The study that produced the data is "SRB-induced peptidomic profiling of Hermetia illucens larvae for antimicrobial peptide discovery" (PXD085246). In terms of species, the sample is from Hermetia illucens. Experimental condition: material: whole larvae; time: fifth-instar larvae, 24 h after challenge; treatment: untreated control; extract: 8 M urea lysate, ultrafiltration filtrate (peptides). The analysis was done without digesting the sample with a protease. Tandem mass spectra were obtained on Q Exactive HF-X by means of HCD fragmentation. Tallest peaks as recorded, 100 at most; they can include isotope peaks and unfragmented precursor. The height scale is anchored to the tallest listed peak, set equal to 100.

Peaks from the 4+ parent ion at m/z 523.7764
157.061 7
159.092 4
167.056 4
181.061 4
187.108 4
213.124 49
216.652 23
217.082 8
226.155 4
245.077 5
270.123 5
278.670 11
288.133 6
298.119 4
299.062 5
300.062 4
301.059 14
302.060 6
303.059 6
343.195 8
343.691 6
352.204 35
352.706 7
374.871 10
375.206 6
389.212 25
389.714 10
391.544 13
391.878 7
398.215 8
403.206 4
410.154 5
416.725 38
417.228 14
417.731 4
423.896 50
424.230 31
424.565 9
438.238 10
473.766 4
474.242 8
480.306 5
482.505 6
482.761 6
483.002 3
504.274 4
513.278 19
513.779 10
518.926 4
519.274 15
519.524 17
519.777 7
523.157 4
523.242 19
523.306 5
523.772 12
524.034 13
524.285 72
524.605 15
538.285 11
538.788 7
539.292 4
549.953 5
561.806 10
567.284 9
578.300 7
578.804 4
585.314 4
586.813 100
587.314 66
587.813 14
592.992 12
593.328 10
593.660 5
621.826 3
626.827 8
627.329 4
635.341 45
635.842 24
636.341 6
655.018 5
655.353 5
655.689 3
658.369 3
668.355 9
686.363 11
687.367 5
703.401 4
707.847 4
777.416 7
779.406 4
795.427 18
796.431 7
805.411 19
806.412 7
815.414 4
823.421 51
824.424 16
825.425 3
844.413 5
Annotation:
703.401  y5
352.204  y5++
416.725  y6++
474.242  y7++
538.285  y8++
586.813  y9++
391.544  y9+++
635.341  y10++
423.896  y10+++
592.992  y14+++
655.018  y15+++
585.314  b4
686.363  b5
823.421  b6
815.414  y6-NH3
578.300  y9-NH3++
626.827  y10-NH3++
298.119  b2-H2O
668.355  b5-H2O
805.411  b6-H2O
403.206  b6-H2O++
621.826  b10-H2O++
288.133  a2
658.369  a5
795.427  a6
519.274  prec-H2O++++
519.524  prec-NH3++++
217.082  DE-CO internal
226.155  PK internal
245.077  DE internal
438.238  PPKD internal
159.092  imm(W)
352.706  y5++ iso1
391.878  y9+++ iso1
417.228  y6++ iso1
417.731  y6++ iso2
424.230  y10+++ iso1
424.565  y10+++ iso2
519.777  prec-NH3++++ iso1
538.788  y8++ iso1
539.292  y8++ iso2
578.804  y9-NH3++ iso1
587.314  y9++ iso1
587.813  y9++ iso2
593.328  y14+++ iso1
593.660  y14+++ iso2
627.329  y10-NH3++ iso1
635.842  y10++ iso1
636.341  y10++ iso2
655.353  y15+++ iso1
655.689  y15+++ iso2
687.367  b5 iso1
796.431  a6 iso1
806.412  b6-H2O iso1
824.424  b6 iso1
825.425  b6 iso2
First choice: EWIRTHPPKDEPQRRF (0.99)
Molecular formula: C94H142N30O25
Theoretical neutral mass: 2091.0762 Da
Mass error: +0.1 ppm
Intensity explained: 63%
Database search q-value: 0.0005